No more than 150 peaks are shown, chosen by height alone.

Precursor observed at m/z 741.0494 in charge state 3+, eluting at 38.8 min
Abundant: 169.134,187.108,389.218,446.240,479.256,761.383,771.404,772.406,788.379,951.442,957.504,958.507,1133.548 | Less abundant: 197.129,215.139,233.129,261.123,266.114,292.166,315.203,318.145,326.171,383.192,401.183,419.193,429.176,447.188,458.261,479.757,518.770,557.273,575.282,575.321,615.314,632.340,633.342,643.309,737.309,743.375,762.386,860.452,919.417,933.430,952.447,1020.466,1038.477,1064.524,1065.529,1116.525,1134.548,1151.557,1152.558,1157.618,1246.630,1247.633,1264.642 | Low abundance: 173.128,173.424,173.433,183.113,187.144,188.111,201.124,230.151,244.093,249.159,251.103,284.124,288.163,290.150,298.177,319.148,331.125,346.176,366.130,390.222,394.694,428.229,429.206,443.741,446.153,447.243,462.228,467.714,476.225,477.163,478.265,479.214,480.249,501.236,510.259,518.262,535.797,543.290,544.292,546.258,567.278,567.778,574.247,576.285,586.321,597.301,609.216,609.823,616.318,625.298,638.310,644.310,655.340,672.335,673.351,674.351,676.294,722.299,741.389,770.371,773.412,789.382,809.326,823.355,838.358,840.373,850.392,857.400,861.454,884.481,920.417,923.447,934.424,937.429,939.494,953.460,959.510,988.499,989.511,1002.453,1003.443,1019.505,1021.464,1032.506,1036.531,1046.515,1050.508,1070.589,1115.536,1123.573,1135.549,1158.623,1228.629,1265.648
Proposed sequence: LTKDQSDYLSIPVEGPYKPA
Confidence: high, 99%
Modifications: none
Calculated monoisotopic mass: 2220.1314 Da
Error: -2.3 ppm
Bonds covered: 16 of 19
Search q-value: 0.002
Precursor neutral mass: 2220.126 Da
Termini: one end was not made by the enzyme
Peaks accounted for: [(957.504, "y9"), (187.108, "y2"), (958.507, "y9 isotope"), (479.256, "y9++"), (389.218, "int. PYK"), (1133.548, "b10-H2O"), (761.383, "y7"), (951.442, "b8"), (788.379, "b7"), (446.240, "int. GPYK"), (197.129, "b2-H2O"), (632.340, "y6"), (318.145, "int. GPY"), (643.309, "int. PVEGPY"), (1151.557, "b10"), (326.171, "int. PVE"), (1134.548, "b10-H2O isotope"), (860.452, "y8"), (292.166, "int. YK"), (615.314, "y6-NH3"), (447.188, "int. EGPY"), (261.123, "int. PY"), (383.192, "int. PVEG"), (315.203, "y3"), (233.129, "int. PY-CO"), (479.757, "y9++ isotope"), (266.114, "int. EGP-H2O"), (1246.630, "b11-H2O"), (1064.524, "b9"), (952.447, "b8 isotope"), (1264.642, "b11"), (762.386, "y7 isotope"), (1152.558, "b10 isotope"), (1157.618, "y11"), (933.430, "b8-H2O"), (1065.529, "b9 isotope"), (633.342, "y6 isotope"), (575.321, "y5"), (743.375, "y7-H2O"), (458.261, "b4"), (1247.633, "b11-H2O isotope"), (215.139, "b2"), (586.321, "b5"), (861.454, "y8 isotope"), (673.351, "b6"), (173.128, "int. LS-CO"), (789.382, "b7 isotope"), (959.510, "y9 2nd isotope"), (1046.515, "b9-H2O"), (1158.623, "y11 isotope"), (1265.648, "b11 isotope"), (567.278, "b10-H2O++"), (390.222, "int. PYK isotope"), (183.113, "int. LS-H2O"), (187.144, "a2"), (1070.589, "y10"), (366.130, "int. SDY"), (1135.549, "b10-H2O 2nd isotope"), (770.371, "b7-H2O"), (655.340, "b6-H2O"), (447.243, "int. GPYK isotope"), (201.124, "int. LS"), (284.124, "int. EGP"), (923.447, "a8"), (244.093, "int. DQ"), (616.318, "y6-NH3 isotope"), (476.225, "b8++"), (188.111, "y2 isotope"), (535.797, "y10++"), (479.214, "int. SDYL"), (331.125, "int. DQS"), (939.494, "y9-H2O"), (644.310, "int. PVEGPY isotope"), (288.163, "y5++"), (1036.531, "a9"), (478.265, "y4"), (446.153, "int. DQSD"), (298.177, "y3-NH3"), (480.249, "int. PVEGP"), (567.778, "b10-H2O++ isotope"), (394.694, "b7++"), (319.148, "int. GPY isotope"), (230.151, "int. TK"), (467.714, "b8-NH3++")]

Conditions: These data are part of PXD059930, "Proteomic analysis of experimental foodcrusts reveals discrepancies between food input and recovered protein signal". Digestion protease: trypsin. For these measurements the instrument was Orbitrap Fusion and fragmentation was done by HCD.